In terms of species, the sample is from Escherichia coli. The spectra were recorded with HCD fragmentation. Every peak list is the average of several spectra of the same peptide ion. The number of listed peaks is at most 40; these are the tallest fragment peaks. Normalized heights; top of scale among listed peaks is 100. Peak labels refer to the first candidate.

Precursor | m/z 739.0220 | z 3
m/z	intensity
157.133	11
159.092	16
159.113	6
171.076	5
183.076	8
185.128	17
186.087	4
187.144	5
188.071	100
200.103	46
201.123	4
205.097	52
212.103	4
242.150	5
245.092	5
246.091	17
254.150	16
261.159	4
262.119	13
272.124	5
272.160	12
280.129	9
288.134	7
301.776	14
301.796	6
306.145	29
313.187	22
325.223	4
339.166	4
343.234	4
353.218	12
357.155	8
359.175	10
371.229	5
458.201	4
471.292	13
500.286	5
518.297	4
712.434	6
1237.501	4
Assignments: y1 (205.097), y2 (306.145), b2 (185.128), b3 (272.160), b4 (371.229), b5 (518.297), y2-H2O (288.134), b3-H2O (254.150), b4-H2O (353.218), b5-H2O (500.286), a2 (157.133), a4 (343.234), W immonium (159.092)
Match: LASVFSSTGTGGGQEQTITSTW (0.90)
Matched intensity: 36%
Protein: NAD(P)H dehydrogenase (quinone) (wrbA, P0A8G6)
Position in protein: 107-128
Organism: Escherichia coli
Order not fixed by the main ion series: L1-A2, S6-S20